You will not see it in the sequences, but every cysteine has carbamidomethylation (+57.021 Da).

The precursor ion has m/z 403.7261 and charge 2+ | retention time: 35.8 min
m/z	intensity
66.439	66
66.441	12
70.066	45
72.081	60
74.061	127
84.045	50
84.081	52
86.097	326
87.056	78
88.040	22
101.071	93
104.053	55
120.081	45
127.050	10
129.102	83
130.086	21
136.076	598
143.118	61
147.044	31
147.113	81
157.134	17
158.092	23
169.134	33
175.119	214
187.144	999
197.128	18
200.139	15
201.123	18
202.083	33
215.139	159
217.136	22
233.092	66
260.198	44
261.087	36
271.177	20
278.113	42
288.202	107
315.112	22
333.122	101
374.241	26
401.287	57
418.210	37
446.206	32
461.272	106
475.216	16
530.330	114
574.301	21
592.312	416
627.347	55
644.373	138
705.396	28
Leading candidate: TLMSNLK 0.99
Elemental formula: C34H63N9O11S; Intensity explained: 57%; Backbone bonds with an ion: 6 of 6; Observed mass: 805.438 Da; Stretches of unproven order: none
Peak assignments: 74.061 -> a1, 84.081 -> imm. K-NH3, 86.097 -> imm. L/I, 87.056 -> imm. N, 104.053 -> imm. M, 129.102 -> y1-H2O, 130.086 -> y1-NH3, 147.113 -> y1, 187.144 -> a2, 197.128 -> b2-H2O, 202.083 -> SN internal, 215.139 -> b2, 260.198 -> y2, 315.112 -> MSN-H2O internal, 333.122 -> MSN internal, 374.241 -> y3, 446.206 -> LMSN internal, 461.272 -> y4, 574.301 -> y5-H2O, 592.312 -> y5, 705.396 -> y6

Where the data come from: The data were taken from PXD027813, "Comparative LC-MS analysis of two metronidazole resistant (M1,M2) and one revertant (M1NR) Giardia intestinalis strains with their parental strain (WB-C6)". This sample is of Giardia lamblia ATCC 50803 origin. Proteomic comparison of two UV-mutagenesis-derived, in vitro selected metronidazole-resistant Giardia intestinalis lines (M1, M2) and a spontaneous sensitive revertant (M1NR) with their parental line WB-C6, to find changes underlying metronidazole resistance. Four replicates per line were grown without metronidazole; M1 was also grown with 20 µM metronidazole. Conditions of this sample: material: trophozoite cells; medium: TYI-S-33; strain: WB-C6; genotype: parental, metronidazole sensitive. The digestion used trypsin. The measurements used Q Exactive Plus as the mass spectrometer and HCD for fragmentation.